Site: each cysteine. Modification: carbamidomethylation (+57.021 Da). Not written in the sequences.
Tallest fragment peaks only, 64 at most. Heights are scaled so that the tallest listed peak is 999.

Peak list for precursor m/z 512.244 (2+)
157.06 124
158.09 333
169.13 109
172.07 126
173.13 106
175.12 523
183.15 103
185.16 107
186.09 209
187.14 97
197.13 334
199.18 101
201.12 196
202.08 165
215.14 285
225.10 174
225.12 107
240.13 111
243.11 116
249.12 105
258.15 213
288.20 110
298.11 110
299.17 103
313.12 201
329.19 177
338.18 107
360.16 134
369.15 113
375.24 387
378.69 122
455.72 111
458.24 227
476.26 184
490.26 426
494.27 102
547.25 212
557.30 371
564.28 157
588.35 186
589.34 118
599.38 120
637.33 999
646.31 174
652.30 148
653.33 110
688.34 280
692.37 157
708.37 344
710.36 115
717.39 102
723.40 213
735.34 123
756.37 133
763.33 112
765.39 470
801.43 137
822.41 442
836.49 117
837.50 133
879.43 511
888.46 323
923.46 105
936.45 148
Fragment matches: 158.09 = y1-NH3+ | 172.07 = GGG internal | 175.12 = y1+ | 186.09 = GGA internal | 202.08 = b3+ | 243.11 = GGGA internal | 288.20 = y2+ | 298.11 = b5-H2O+ | 369.15 = b6-H2O+ | 375.24 = y3+ | 490.26 = y4+ | 637.33 = y5+ | 708.37 = y6+ | 765.39 = y7+ | 822.41 = y8+ | 879.43 = y9+ | 936.45 = y10+
Sequences that fit:
1. SGGGGAFDSLR (90%)
Modifications: none | Formula: C42H66N14O16 | Monoisotopic mass: 1022.4781 Da | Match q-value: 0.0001

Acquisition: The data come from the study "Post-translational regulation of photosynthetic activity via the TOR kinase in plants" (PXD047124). Species of origin: Nicotiana benthamiana. Experimental condition: material: leaf; treatment: biotin labelling; extract: streptavidin enrichment of biotinylated proteins. Enzyme: trypsin. Peptides were fragmented with HCD and the spectra were recorded on Q Exactive.